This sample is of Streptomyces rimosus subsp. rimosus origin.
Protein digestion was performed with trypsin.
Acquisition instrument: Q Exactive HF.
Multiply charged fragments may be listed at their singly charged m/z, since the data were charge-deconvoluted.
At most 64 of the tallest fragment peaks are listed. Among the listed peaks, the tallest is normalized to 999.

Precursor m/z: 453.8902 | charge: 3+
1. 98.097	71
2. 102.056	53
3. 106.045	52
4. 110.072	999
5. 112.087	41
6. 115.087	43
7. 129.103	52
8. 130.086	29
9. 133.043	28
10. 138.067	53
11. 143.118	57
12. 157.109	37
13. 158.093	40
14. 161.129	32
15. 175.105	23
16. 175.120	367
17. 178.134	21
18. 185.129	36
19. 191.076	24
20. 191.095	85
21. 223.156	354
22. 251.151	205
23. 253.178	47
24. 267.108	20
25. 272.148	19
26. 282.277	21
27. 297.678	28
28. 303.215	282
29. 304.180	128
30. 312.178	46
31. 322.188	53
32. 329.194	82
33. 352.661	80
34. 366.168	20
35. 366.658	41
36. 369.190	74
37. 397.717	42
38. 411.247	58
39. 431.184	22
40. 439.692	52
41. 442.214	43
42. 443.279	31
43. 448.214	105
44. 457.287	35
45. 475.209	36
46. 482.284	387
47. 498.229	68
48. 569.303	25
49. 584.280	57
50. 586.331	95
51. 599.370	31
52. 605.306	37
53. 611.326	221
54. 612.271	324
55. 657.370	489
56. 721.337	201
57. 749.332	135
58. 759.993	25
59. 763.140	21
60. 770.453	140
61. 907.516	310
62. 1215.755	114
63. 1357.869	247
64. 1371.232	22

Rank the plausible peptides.
RPDENHEAVHR (prob. 0.99)

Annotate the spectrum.
102.056 is imm. E; 110.072 is imm. H; 112.087 is imm. R-NH3; 157.109 is y1-H2O; 158.093 is y1-NH3; 175.120 is y1; 267.108 is int. HE; 312.178 is y2; 366.168 is b6-H2O(2+); 366.658 is b6-NH3(2+); 369.190 is b3; 411.247 is y3; 431.184 is b7-NH3(2+); 439.692 is b7(2+); 448.214 is p-NH3(3+); 475.209 is b8(2+); 482.284 is y4; 498.229 is b4; 584.280 is a5; 611.326 is y5; 612.271 is b5; 721.337 is a6; 749.332 is b6